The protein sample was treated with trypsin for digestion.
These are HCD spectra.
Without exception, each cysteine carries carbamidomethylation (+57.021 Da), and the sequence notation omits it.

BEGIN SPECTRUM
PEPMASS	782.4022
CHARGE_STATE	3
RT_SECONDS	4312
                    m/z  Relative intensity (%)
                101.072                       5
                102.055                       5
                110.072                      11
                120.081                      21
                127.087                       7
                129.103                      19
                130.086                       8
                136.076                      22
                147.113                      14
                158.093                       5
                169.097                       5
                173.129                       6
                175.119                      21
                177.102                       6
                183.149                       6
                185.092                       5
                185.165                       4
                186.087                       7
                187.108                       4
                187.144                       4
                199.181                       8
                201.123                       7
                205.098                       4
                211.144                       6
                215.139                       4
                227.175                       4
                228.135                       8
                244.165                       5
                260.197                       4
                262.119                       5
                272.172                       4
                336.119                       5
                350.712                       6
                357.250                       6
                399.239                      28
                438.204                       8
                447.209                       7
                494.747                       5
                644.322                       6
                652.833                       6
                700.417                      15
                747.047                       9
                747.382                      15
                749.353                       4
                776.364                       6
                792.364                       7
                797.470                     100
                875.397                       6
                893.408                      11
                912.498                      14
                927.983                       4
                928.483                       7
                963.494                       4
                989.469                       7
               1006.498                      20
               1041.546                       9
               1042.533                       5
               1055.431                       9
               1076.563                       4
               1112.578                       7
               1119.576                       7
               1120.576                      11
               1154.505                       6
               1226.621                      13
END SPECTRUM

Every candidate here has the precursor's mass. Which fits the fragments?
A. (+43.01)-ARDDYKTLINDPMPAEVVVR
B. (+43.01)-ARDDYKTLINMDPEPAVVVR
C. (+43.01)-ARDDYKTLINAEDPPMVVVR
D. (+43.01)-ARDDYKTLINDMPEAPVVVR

(+43.01)-ARDDYKTLINAEDPPMVVVR, candidate C.

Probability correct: 99%
Peak annotations:
102.055	imm. E
136.076	imm. Y
158.093	y1-17
175.119	y1
186.087	internal NA
187.144	internal TL-28
199.181	internal LI-28
215.139	internal TL
227.175	internal LI
228.135	internal IN
350.712	y6^2
399.239	y7^2
438.204	b7-18^2
447.209	b7^2
494.747	b8-18^2
644.322	b11-17^2
652.833	b11^2
700.417	y6
792.364	b6
797.470	y7
875.397	b7-18
893.408	b7
912.498	y8
989.469	b8-17
1006.498	b8
1041.546	y9
1112.578	y10
1119.576	b9
1226.621	y11